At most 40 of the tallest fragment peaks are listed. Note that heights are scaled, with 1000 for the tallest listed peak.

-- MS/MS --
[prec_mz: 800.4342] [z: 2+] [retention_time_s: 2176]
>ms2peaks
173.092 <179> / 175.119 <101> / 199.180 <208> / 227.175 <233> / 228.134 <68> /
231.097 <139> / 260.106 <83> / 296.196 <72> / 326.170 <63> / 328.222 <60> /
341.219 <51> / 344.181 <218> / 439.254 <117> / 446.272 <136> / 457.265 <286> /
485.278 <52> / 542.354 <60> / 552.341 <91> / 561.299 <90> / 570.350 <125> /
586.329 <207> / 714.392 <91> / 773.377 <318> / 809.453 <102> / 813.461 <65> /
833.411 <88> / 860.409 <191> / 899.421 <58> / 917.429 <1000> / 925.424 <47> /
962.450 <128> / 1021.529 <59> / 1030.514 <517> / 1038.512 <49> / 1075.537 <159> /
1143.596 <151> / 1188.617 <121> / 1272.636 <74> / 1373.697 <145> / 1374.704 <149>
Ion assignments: {"175.119": "y1 +R", "446.272": "y4 +ASL", "561.299": "y5 +D", "773.377": "y7 +PD", "860.409": "y8 +S", "917.429": "y9 +G", "1030.514": "y10 +L", "1143.596": "y11 +L", "1272.636": "y12 +E", "1373.697": "y13 +T", "227.175": "b2 +LI", "328.222": "b3 +T", "457.265": "b4 +E", "570.350": "b5 +L", "899.421": "y9-H2O", "439.254": "b4-H2O", "552.341": "b5-H2O", "199.180": "a2", "542.354": "a5", "231.097": "int(TE)", "326.170": "int(ITE-H2O)", "344.181": "int(ITE)", "1374.704": "y13 M+1"}
Peptide: LITELLGSPDDASLR
Confidence: firm, 99%
Modified residues: none; Elemental formula: C69H118N18O25; Theoretical neutral mass: 1598.8516 Da; Explained intensity: 74%; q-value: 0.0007; Residues the ladder does not order: P9-D10, A12-L14

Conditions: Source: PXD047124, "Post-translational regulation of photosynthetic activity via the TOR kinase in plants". The sample was prepared from Nicotiana benthamiana. Sample conditions: material: leaf; treatment: AZD-8055 (TOR inhibitor); dose: 10 µM. enzyme=trypsin. Instrument: Q Exactive, HCD.